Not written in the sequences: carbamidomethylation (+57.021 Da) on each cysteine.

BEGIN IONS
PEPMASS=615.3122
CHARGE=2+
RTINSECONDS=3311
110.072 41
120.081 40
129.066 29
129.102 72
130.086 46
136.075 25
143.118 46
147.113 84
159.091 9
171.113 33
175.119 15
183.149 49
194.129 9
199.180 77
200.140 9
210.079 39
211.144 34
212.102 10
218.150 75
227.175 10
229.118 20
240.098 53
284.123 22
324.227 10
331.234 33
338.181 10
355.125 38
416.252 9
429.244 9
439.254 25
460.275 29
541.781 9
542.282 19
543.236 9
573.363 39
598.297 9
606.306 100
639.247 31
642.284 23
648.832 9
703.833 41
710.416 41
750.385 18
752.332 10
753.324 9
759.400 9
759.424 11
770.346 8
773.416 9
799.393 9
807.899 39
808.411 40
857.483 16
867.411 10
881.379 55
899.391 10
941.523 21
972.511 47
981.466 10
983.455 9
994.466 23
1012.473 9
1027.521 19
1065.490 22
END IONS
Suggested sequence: EQDFHLEIAK - 99%
Mods: none | Molecular formula: C55H84N14O18 | Explained intensity: 56% | Backbone bonds with an ion: 8 of 9 | From protein: Twinfilin-2 (TWF2, Q6IBS0) | Order taken from the database: E1-Q2
Assignments:
110.072  imm. H
120.081  imm. F
129.102  y1-H2O
130.086  y1-NH3
147.113  y1
200.140  y2-H2O
218.150  y2
240.098  b2-H2O
331.234  y3
355.125  b3-H2O
429.244  y7++
460.275  y4
541.781  y9-H2O++
542.282  y9-NH3++
573.363  y5
606.306  precursor-H2O++
639.247  b5-H2O
710.416  y6
752.332  b6-H2O
753.324  b6-NH3
770.346  b6
857.483  y7
881.379  b7-H2O
899.391  b7
972.511  y8
994.466  b8-H2O
1012.473  b8
1065.490  b9-H2O

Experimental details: Species sampled: Homo sapiens. Fragmentation mode: HCD.